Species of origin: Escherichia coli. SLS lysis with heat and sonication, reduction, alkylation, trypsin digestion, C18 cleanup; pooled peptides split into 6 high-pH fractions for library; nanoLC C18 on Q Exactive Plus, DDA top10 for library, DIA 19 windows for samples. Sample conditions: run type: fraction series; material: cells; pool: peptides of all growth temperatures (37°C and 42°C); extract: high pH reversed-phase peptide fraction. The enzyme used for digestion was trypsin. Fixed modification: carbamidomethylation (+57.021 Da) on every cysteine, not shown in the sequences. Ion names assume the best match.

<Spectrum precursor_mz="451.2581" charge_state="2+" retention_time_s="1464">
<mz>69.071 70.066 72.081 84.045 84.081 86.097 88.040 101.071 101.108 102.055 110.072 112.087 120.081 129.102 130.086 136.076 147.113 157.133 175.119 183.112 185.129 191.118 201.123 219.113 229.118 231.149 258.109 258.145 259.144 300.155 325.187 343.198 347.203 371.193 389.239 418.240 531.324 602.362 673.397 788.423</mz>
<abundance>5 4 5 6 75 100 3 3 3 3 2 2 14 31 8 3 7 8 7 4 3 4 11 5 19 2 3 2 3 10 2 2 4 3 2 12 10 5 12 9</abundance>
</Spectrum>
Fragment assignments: 175.119 (y1 +R) | 347.203 (y3 +AT) | 418.240 (y4 +A) | 531.324 (y5 +I) | 602.362 (y6 +A) | 673.397 (y7 +A) | 788.423 (y8 +D) | 229.118 (b2 +ID) | 300.155 (b3 +A) | 371.193 (b4 +A) | 201.123 (a2) | 343.198 (a4) | 157.133 (int AI-CO) | 185.129 (int AI) | 258.109 (int DAA) | 86.097 (L/I immonium) | 88.040 (D immonium) | 112.087 (R-NH3 immonium)
Putative IDs:
1. IDAAIAATR (confidence 99%)
Theoretical neutral mass: 900.5029 Da | Mass error: -1.4 ppm | Explained intensity: 54% | Cleavages seen: 7 of 8 | Order not fixed by the main ion series: A7-T8